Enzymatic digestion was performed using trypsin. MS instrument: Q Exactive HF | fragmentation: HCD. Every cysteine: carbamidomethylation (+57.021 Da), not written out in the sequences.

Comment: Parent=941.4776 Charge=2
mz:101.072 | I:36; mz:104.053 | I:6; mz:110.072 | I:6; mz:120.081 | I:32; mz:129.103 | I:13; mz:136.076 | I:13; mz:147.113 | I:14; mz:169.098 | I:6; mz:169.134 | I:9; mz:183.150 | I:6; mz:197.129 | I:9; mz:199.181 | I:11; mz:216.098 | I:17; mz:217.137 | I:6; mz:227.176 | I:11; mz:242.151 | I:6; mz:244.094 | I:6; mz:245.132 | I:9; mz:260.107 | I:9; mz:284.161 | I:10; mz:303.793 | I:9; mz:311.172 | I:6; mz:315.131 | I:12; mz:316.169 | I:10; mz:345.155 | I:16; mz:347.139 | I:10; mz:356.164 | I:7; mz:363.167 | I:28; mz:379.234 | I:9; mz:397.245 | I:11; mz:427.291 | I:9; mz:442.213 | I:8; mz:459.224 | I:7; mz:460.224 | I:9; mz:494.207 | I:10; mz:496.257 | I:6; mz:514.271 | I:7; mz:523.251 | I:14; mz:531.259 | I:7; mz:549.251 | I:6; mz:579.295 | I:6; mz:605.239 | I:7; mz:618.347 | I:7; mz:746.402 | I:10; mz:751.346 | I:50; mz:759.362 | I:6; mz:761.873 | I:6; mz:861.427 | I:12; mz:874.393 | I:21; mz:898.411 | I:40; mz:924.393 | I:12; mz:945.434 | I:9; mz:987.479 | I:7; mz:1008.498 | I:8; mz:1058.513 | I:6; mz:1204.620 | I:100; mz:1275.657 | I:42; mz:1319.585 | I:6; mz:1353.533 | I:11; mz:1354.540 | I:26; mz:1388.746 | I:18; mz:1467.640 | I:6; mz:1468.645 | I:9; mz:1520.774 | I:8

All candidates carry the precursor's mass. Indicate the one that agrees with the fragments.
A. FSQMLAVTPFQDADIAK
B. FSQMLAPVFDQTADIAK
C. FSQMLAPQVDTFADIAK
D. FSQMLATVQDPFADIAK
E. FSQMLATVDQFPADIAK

B, sequence FSQMLAPVFDQTADIAK. Matching b and y ions: 6 for A, 10 for B, 6 for C, 6 for D and 6 for E.

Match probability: 99%
Marked peaks: 101.072 -> imm. Q, 104.053 -> imm. M, 120.081 -> imm. F, 129.103 -> y1-H2O+, 147.113 -> y1+, 316.169 -> int(MLA), 345.155 -> b3-H2O+, 347.139 -> int(SQM), 363.167 -> b3+, 459.224 -> int(PVFD), 460.224 -> int(SQML), 494.207 -> b4+, 618.347 -> y6+, 746.402 -> y7+, 861.427 -> y8+, 1008.498 -> y9+, 1204.620 -> y11+, 1275.657 -> y12+, 1388.746 -> y13+